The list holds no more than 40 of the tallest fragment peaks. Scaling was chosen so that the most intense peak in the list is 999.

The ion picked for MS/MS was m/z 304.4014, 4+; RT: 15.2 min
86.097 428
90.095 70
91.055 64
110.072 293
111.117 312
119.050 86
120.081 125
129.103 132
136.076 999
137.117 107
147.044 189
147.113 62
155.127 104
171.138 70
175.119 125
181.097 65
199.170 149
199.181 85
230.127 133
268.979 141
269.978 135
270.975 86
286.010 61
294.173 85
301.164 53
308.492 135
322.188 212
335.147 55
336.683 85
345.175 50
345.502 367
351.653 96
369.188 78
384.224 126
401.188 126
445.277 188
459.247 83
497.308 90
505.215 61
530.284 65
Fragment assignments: immonium H at 110.072, immonium F at 120.081, immonium Y at 136.076, y1+ at 175.119, y3++ at 230.127, y5++ at 301.164, y9+++ at 308.492, y2+ at 322.188, y6++ at 336.683, y3+ at 459.247, y4+ at 530.284
Candidates, best first:
- YQGGHAAAHFR, 99%
PTMs: none
Chemical formula: C54H75N19O14
Calculated monoisotopic mass: 1213.5741 Da
Precursor error: +2.0 ppm
Protein match: BRCA1-associated protein (Dmel\CG5555, A0A0B4KHR2)
Position in protein: 327-337
Species: Drosophila melanogaster
Residues the ladder does not order: Y1-Q2, G3-H5

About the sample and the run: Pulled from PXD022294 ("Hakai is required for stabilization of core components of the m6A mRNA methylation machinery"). This one is from Drosophila melanogaster. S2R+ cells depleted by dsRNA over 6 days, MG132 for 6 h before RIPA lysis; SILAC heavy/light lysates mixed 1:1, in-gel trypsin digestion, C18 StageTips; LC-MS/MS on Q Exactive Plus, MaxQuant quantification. Conditions of this sample: strain: S2R+; material: cells; silac mix: Hakai knockdown (heavy) vs lacZ control knockdown (light), forward. The protein sample was treated with trypsin for digestion. The measurements used Q Exactive Plus as the mass spectrometer and HCD for fragmentation.